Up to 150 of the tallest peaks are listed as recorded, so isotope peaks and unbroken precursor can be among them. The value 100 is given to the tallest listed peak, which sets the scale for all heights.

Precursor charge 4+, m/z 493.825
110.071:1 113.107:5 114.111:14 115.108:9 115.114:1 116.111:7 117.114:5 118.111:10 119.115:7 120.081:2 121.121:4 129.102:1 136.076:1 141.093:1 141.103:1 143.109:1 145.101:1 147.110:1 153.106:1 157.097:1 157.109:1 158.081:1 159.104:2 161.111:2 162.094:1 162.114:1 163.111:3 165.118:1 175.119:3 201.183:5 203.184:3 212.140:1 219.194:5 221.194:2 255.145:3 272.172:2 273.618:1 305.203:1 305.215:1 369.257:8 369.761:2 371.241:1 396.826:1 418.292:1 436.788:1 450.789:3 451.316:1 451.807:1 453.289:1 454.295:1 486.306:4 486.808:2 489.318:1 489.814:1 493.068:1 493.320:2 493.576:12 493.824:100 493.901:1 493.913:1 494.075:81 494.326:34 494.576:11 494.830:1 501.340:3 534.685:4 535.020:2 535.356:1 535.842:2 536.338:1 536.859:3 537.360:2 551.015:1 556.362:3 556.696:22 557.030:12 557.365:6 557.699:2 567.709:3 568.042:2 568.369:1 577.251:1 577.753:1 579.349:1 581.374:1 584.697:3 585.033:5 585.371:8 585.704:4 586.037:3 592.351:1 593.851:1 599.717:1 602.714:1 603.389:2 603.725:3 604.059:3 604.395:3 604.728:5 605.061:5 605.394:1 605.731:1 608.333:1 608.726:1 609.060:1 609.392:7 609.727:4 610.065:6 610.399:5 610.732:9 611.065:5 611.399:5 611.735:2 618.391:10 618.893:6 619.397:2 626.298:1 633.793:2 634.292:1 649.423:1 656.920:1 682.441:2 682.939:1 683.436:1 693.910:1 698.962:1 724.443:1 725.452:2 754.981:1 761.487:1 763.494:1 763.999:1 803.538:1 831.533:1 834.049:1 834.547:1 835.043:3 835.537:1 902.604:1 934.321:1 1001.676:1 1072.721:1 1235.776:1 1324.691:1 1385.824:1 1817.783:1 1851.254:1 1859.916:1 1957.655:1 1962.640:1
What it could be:
1. (+304.21)-K(+304.21)YAVVK(+304.21)VPR [99%]
Mods: an iTRAQ 8-plex tag on the N-terminus, an iTRAQ 8-plex tag on K1 and an iTRAQ 8-plex tag on K6
Formula: C71[13C]21H158N23[15N]3O20
Explained intensity: 62%
Neutral mass: 1971.271 Da
Fragment annotation: 175.119 y1, 272.172 y2, 371.241 y3, 803.538 y4, 902.604 y5, 451.807 y5(2+), 1001.676 y6, 501.340 y6(2+), 1072.721 y7, 536.859 y7(2+), 1235.776 y8, 618.391 y8(2+), 369.257 b1(2+), 450.789 b2(2+), 486.306 b3(2+), 535.842 b4(2+), 585.371 b5(2+), 534.685 b6(3+), 567.709 b7(3+), 157.109 y1-18, 255.145 y2-17, 489.318 prec-18(4+), 493.824 prec(4+), 136.076 imm(Y), 305.215 tag ion, 113.107 tag reporter, 114.111 tag reporter, 115.108 tag reporter, 115.114 tag reporter, 116.111 tag reporter, 117.114 tag reporter, 118.111 tag reporter, 119.115 tag reporter, 121.121 tag reporter, 369.761 b1(2+) iso1, 486.808 b3(2+) iso1, 494.075 prec(4+) iso1, 494.326 prec(4+) iso2, 494.576 prec(4+) iso3, 535.020 b6(3+) iso1, 535.356 b6(3+) iso2, 536.338 b4(2+) iso1, 537.360 y7(2+) iso1, 568.042 b7(3+) iso1, 568.369 b7(3+) iso2, 618.893 y8(2+) iso1, 619.397 y8(2+) iso2

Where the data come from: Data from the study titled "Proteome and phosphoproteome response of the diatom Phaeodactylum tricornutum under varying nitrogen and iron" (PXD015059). Species of origin: Phaeodactylum tricornutum. Recorded for this sample: material: cells; fraction: fraction 1. The peptides were measured on LTQ Orbitrap Velos.